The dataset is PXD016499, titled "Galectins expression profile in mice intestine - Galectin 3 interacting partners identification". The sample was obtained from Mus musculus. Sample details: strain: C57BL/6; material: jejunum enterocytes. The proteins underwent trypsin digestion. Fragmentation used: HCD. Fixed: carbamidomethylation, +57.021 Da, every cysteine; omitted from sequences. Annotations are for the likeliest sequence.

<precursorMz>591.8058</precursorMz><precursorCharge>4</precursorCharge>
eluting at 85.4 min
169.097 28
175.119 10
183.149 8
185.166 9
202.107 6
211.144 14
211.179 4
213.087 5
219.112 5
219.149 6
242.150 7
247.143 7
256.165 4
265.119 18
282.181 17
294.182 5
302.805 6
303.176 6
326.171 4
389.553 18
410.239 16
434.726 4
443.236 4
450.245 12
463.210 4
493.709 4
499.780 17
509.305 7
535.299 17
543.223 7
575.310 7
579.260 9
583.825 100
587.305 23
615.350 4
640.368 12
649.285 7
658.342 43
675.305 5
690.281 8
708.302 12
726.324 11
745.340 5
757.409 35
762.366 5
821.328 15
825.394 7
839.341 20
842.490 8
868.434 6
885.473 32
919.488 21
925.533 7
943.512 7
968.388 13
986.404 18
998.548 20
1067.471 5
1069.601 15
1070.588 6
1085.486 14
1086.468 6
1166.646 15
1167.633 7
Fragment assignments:
internal PA	169.10
y1	175.12
internal IP-CO	183.15
internal IP	211.14
internal FV-CO	219.15
internal LQ	242.15
internal FV	247.14
internal IPA	282.18
y2	303.18
y10(3+)	389.55
internal PALQ	410.24
y7-NH3(2+)	434.73
y7(2+)	443.24
y3	450.25
b8(2+)	493.71
y8(2+)	499.78
internal PALQV	509.31
y9(2+)	535.30
b5-H2O	543.22
y10-NH3(2+)	575.31
y10(2+)	583.83
y4	587.31
y11(2+)	640.37
y5	658.34
b6	708.30
y6	757.41
b7-H2O	821.33
b7	839.34
y7-NH3	868.43
y7	885.47
b8	986.40
y8	998.55
b9-H2O	1067.47
b9	1085.49
y10	1166.65
Shortlist: {"EMKGDFMFVIPALQVAHFQR": "near certain, 99%"}
Formula: C109H166N28O27S2; Calculated monoisotopic mass: 2363.1919 Da; Precursor error: +0.9 ppm; Intensity explained: 73%; Cleavages seen: 14 of 19; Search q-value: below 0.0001; From protein: Pyrethroid hydrolase Ces2e (Ces2e, Q8BK48); Protein positions: 409-428; Protein's organism: Mus musculus; Precursor neutral mass: 2363.194 Da; Order taken from the database: E1-F6